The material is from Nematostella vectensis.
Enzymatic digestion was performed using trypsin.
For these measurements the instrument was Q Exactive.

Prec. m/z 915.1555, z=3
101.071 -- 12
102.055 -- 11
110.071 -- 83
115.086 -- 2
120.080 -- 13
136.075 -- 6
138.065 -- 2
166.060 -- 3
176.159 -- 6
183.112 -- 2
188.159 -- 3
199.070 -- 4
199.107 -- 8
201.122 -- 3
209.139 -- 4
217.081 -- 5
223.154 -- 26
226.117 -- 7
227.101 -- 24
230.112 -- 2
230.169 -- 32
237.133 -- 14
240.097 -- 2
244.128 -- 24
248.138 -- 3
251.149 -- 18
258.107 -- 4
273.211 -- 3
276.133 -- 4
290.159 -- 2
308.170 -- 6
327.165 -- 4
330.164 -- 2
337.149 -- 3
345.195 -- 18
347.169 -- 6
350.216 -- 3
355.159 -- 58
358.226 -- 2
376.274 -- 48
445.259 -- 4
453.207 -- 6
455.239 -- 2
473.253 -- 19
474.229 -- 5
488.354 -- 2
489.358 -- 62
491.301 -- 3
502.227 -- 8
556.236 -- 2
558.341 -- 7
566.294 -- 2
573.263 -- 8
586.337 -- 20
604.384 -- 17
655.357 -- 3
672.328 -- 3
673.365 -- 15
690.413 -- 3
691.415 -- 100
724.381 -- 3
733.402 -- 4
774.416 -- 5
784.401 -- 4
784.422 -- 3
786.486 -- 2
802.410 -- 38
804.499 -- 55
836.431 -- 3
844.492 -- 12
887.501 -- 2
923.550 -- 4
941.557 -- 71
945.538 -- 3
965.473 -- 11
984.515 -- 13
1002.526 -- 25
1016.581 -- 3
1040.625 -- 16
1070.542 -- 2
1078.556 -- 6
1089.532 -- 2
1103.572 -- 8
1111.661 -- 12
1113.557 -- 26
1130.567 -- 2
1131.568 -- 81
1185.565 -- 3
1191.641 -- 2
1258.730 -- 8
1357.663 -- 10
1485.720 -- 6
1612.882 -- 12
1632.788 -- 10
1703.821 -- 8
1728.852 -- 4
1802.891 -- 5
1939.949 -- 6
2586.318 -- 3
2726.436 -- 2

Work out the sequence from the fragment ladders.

At charge 3+, a precursor m/z of 915.1555 gives a neutral mass of 2742.445 Da.

y-ion series, C-terminus onward, starting at 19.018 (water plus a proton):
y1 376.274: +357.256 = K(+229.16)
y2 489.358: +113.084 = L/I
y3 604.384: +115.026 = D
y4 691.415: +87.031 = S
y5 804.499: +113.084 = L/I
y6 941.557: +137.058 = H
y7 1040.625: +99.068 = V
y8 1111.661: +71.036 = A
y9 1258.730: +147.069 = F
y? 1612.882: +354.152 = unidentified residues
Spacing between the final y ion and MH+: 1130.57 = unidentified residues

b ions in order from the N-terminus, measured from a proton (1.007):
b1 345.195: +344.188 = D with the terminal +229.16
b2 473.253: +128.058 = Q
b3 586.337: +113.084 = L/I
b4 673.365: +87.028 = S
b5 802.410: +129.045 = E
b7 1002.526: +200.116 = perhaps L/I + S, or T + V (order unknown)
b8 1131.568: +129.042 = E
b10 1357.663: +226.095 = perhaps E + P (order unknown)
b11 1485.720: +128.057 = Q
b12 1632.788: +147.068 = F
b13 1703.821: +71.033 = A
b14 1802.891: +99.070 = V
b15 1939.949: +137.058 = H

From these steps alone: (+229.16)-DQLSE(200.116 Da)E(226.095 Da)QFAVHLSDLK(+229.16). Any L could be I.

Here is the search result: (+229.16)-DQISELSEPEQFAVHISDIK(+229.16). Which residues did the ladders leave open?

The gap of 200.116 is LS, calculated 200.116.
The gap of 226.095 is PE, calculated 226.095.
Whole peptide: calculated 2742.448 Da, measured 2742.445.

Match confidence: 99%
Ion assignments:
376.274  y1
489.358  y2
604.384  y3
691.415  y4
804.499  y5
941.557  y6
1040.625  y7
1111.661  y8
1258.730  y9
1612.882  y12
345.195  b1
473.253  b2
586.337  b3
673.365  b4
802.410  b5
1002.526  b7
1131.568  b8
1357.663  b10
1485.720  b11
1632.788  b12
1703.821  b13
1802.891  b14
1939.949  b15
1070.542  b17^2+
786.486  y5-H2O
923.550  y6-H2O
455.239  b2-H2O
655.357  b4-H2O
784.401  b5-H2O
984.515  b7-H2O
1113.557  b8-H2O
445.259  a2
558.341  a3
774.416  a5
1103.572  a8
183.112  int IS-H2O
199.070  int SE-H2O
199.107  int EP-CO
201.122  int IS
209.139  int VH-CO
217.081  int SE
223.154  int HI-CO
227.101  int EP
230.112  int EQ-CO
237.133  int VH
240.097  int EQ-H2O
248.138  int QF-CO
251.149  int HI
258.107  int EQ
276.133  int QF
308.170  int AVH
330.164  int ISE
337.149  int PEQ-H2O
347.169  int QFA
350.216  int VHI
355.159  int PEQ
453.207  int HISD
502.227  int PEQF
573.263  int PEQFA
672.328  int PEQFAV
101.071  immonium Q
102.055  immonium E
110.071  immonium H
120.080  immonium F
230.169  tag ion